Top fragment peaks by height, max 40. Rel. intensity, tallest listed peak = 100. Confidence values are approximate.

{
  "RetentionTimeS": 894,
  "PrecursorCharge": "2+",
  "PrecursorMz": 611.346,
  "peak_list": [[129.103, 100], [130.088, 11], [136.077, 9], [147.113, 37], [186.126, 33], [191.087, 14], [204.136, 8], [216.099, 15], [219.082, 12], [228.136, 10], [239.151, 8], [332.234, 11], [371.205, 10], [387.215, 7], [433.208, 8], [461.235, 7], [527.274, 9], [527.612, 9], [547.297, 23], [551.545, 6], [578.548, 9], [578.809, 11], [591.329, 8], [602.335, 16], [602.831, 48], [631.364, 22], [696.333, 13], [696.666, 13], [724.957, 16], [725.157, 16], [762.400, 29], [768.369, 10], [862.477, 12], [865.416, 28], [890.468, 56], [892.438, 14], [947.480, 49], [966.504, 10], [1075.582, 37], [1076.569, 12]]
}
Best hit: VRDLFMQGKK
Assignment confidence: confident, 99%
Modifications: none
Chemical formula: C54H92N16O14S
Protein: ATP-dependent zinc metalloprotease FtsH (ftsH, A0A4V0YQY1)
Protein positions: 234-243
Precursor neutral mass: 1220.677 Da
Ions assigned:
147.113 → y1+ +K
332.234 → y3+ +GK
591.329 → y5+ +MQ
966.504 → y8+ +DLF
371.205 → b3+ +VRD
631.364 → b5+ +LF
762.400 → b6+ +M
890.468 → b7+ +Q
947.480 → b8+ +G
1075.582 → b9+ +K
129.103 → y1-H2O+
130.088 → y1-NH3+
239.151 → b2-NH3+
602.335 → precursor-H2O++
602.831 → precursor-NH3++
186.126 → int(GK)

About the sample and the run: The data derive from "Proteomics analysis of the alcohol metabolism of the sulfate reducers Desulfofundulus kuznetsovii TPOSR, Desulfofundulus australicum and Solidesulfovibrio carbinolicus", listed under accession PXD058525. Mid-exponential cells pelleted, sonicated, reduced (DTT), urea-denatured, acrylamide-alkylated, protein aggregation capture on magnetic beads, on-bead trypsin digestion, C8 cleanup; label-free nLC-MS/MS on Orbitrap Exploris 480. Peptides were produced with trypsin as the protease. Peptides were fragmented with HCD and the spectra were recorded on Orbitrap Exploris 480.